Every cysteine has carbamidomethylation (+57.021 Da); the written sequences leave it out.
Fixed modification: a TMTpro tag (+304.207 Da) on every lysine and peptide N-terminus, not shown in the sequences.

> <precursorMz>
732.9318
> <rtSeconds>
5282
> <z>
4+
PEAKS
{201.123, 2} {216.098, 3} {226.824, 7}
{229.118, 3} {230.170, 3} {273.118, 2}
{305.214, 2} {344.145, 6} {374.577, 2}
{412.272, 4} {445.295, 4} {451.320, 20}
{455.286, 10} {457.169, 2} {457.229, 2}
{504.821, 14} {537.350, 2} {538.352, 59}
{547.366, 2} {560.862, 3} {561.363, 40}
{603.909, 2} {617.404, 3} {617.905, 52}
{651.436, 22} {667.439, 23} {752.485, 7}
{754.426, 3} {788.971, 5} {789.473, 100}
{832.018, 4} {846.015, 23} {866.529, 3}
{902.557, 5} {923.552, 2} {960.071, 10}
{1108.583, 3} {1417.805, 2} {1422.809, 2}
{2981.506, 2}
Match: GKDVLIVEDIIDSGNTLSK (99%)
Elemental formula: C111[13C]21H225N25[15N]6O41 | Monoisotopic mass: 2927.7001 Da | Precursor mass error: -0.7 ppm | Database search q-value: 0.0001 | Order not shown by the fragments: G1-D3, E8-D9
Peak identities: 201.123 int(LS), 216.098 int(NT), 229.118 int(VE), 273.118 int(GNT), 305.214 tag ion, 344.145 int(VED), 451.320 y1, 455.286 b3++, 457.229 int(IVED), 504.821 b4++, 538.352 y2, 561.363 b5++, 617.905 b6++, 651.436 y3, 667.439 b7++, 752.485 y4, 789.473 b9++, 846.015 b10++, 866.529 y5, 902.557 b11++, 923.552 y6, 960.071 b12++, 1108.583 y8-NH3

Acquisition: Proteins were cut into peptides with trypsin. Data acquired on Orbitrap Fusion Lumos.